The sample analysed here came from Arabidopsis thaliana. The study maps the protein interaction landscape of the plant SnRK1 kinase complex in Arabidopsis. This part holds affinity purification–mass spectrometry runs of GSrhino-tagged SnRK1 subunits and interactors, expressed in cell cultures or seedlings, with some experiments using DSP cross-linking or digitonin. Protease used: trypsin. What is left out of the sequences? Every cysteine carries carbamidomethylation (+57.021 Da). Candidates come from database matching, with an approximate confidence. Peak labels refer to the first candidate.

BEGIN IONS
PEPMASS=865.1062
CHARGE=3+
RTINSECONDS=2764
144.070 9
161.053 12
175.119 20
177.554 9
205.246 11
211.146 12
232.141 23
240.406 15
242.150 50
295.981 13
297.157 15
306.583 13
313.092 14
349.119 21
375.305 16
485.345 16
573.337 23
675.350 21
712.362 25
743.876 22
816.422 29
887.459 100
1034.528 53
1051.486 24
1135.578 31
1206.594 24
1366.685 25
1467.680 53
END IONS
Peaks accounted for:
y1	175.119
internal-PI	211.146
y2	232.141
b2	242.150
internal-PAQ	297.157
y5	573.337
y7	816.422
y8	887.459
y9	1034.528
y10	1135.578
y13	1467.680
Matches:
#1 IQYSKPAQPITCATFAQDVLEGR (0.90)
Mods: only the fixed ones; Bonds covered: 9 of 22; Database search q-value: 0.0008; Observed mass: 2592.297 Da; Stretches of unproven order: I1-Q2, Y3-I10, T11-A13, Q17-D18, V19-E21